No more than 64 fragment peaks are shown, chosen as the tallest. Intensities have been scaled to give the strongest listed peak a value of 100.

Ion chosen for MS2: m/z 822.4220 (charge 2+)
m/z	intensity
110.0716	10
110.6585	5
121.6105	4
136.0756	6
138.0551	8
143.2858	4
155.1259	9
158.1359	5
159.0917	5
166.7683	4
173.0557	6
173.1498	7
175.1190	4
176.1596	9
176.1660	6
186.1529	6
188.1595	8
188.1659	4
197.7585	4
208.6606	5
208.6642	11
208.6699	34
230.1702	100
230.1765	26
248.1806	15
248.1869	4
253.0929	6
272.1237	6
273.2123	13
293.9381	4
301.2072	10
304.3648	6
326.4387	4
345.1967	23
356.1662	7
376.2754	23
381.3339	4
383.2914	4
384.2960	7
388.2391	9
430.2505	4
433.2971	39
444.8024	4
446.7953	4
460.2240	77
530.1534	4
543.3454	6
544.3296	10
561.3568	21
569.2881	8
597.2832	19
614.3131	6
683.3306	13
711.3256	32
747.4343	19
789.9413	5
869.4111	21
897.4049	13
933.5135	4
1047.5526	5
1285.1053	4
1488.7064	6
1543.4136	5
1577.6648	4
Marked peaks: 110.0716 -> immonium H, 159.0917 -> immonium W, 230.1702 -> intact tag, 253.0929 -> int. DH, 345.1967 -> b1, 356.1662 -> b4(2+), 376.2754 -> y1, 433.2971 -> y2, 460.2240 -> b2, 543.3454 -> y3-H2O, 544.3296 -> y3-NH3, 561.3568 -> y3, 569.2881 -> a3, 597.2832 -> b3, 683.3306 -> a4, 711.3256 -> b4, 747.4343 -> y4, 869.4111 -> a5, 897.4049 -> b5, 933.5135 -> y5, 1047.5526 -> y6
Sequence: [TMT6plex]-DDHNWWQGK[TMT6plex]
Assignment confidence: confident, 99%
Modifications: a TMT 6/10/11-plex tag on the N-terminus and a TMT 6/10/11-plex tag on K9
Explained intensity: 60%
Cleavages seen: 8 of 8
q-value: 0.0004
Source protein: Peripheral plasma membrane protein CASK (CASK, O14936)
Protein positions: 652-660
Measured neutral mass: 1642.829 Da
Order taken from the database: none

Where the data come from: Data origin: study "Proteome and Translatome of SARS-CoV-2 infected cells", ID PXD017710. The sample was obtained from Homo sapiens. Recorded for this sample: run type: fraction series; material: cells; fraction: 4. enzyme=trypsin. Fragmentation was carried out by HCD, with Q Exactive HF as the instrument.